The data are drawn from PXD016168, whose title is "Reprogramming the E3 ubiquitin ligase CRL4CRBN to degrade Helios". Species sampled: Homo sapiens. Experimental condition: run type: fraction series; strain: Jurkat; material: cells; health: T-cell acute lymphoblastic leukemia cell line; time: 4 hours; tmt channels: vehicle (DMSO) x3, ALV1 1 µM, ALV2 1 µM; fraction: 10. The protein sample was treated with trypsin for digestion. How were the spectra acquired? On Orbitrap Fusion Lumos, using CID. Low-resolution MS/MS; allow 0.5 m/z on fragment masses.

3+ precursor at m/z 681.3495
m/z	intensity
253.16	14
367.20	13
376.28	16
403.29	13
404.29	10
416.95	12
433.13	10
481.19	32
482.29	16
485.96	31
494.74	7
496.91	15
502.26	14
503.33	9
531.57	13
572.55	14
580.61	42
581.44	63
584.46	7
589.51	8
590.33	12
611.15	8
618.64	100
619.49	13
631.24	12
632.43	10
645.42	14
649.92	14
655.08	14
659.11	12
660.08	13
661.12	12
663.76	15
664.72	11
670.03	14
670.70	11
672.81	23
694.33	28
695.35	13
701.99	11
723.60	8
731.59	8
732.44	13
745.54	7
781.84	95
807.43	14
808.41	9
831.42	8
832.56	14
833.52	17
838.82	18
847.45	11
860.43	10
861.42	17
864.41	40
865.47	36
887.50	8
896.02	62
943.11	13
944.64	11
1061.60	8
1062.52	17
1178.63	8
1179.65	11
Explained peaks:
- 253.16: y2 +PH
- 367.20: y3 +N
- 481.19: y4 +N
- 694.33: y6 +NV
- 807.43: y7 +L
- 864.41: y8 +G
- 832.56: b5
- 1178.63: b8 +C[+57.0215]SV
- 618.64: b9++ +G
- 781.84: b12++ +LNV
- 847.45: y8-NH3
- 1061.60: b7-H2O
- 1062.52: b7-NH3
- 695.35: y6 M+1
What it could be:
  [+229.1629]-VQDLFC[+57.0215]SVGLNVNNPH [very high]
Modifications: a TMT 6/10/11-plex tag on the N-terminus and carbamidomethylation on C6 | Chemical formula: C86[13C]4H141N24[15N]O27S | Precursor mass error: +0.6 ppm | Intensity explained: 34% | Backbone bonds with an ion: 7 of 15 | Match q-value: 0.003 | Protein's organism: Homo sapiens | Stretches of unproven order: V1-F5, C6-V8, N11-V12, P15-H16